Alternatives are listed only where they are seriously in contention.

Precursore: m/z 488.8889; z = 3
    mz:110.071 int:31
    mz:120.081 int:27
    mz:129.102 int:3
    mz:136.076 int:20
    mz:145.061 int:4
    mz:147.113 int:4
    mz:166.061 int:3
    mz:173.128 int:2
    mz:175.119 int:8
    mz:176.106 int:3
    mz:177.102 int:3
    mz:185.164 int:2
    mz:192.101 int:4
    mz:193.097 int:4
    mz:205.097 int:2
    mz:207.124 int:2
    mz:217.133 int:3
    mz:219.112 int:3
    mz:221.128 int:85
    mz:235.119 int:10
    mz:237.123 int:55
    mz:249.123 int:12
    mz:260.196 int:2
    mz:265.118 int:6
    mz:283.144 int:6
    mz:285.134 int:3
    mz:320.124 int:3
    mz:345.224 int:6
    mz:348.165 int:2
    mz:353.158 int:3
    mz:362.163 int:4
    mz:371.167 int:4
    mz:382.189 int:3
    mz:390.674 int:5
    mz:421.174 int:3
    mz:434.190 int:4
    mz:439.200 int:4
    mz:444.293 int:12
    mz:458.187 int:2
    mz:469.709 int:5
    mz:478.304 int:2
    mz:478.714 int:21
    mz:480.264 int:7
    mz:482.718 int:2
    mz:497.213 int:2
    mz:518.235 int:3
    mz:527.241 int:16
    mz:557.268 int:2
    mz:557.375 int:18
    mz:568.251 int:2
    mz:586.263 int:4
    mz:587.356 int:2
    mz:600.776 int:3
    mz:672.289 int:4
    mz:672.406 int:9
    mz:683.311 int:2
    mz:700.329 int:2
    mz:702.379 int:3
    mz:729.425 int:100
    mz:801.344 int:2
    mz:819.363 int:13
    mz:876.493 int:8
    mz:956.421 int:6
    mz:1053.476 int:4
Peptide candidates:
1. TYFPHFDVSHGSA (prob. 99%)
Modified residues: none | Molecular formula: C68H89N17O20 | Calculated mass: 1463.6470 Da | Precursor error: -1.4 ppm | Bond coverage: 7 of 12 | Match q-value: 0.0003 | Observed mass: 1463.645 Da | Termini: one end was not made by the enzyme
Peaks accounted for: y4 = 371.167, y6 = 557.268, y7 = 672.289, y8 = 819.363, y9 = 956.421, y9++ = 478.714, y10 = 1053.476, y10++ = 527.241, y11++ = 600.776, b2 = 265.118, y4-H2O = 353.158, y9-H2O++ = 469.709, y10-H2O++ = 518.235, a2 = 237.123, FPH internal = 382.189, PHFD internal = 497.213, PHFDVS internal = 683.311, H immonium = 110.071, F immonium = 120.081, Y immonium = 136.076

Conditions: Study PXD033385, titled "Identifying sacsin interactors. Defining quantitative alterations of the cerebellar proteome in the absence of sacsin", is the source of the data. The study's record names Homo sapiens and Mus musculus. Sample conditions: strain: C57BL/6; material: cerebellum; genotype: Sacs knockout; extract: whole tissue lysate (8 M urea); method: Orbitrap Exploris 480. For digestion, trypsin was used. The spectra were recorded with HCD fragmentation.